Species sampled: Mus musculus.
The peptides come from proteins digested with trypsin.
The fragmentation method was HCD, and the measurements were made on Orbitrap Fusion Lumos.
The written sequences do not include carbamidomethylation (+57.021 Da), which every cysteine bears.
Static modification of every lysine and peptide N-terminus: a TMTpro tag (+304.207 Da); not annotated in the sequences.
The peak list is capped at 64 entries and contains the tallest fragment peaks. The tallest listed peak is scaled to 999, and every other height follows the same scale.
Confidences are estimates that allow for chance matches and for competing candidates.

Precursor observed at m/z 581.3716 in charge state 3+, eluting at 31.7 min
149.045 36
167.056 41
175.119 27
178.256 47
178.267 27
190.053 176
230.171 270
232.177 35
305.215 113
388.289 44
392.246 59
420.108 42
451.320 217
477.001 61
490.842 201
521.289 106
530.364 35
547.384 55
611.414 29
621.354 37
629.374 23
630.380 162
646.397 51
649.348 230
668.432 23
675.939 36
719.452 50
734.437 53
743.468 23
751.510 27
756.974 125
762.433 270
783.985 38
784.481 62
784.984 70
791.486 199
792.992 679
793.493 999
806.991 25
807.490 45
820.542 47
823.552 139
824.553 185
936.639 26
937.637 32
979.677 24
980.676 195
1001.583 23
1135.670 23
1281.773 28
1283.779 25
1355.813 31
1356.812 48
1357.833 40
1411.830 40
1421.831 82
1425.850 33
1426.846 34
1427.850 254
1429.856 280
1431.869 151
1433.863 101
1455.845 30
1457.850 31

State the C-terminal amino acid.
Lysine, symbol K.

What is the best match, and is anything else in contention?
1) SEQLPKK	very strong

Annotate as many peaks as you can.
451.320 (y1), 980.676 (y3), 490.842 (y3++), 547.384 (y4++), 611.414 (y5++), 675.939 (y6++), 392.246 (b1), 521.289 (b2), 649.348 (b3), 762.433 (b4), 646.397 (b6++), 621.354 (a3), 734.437 (a4), 305.215 (whole tag)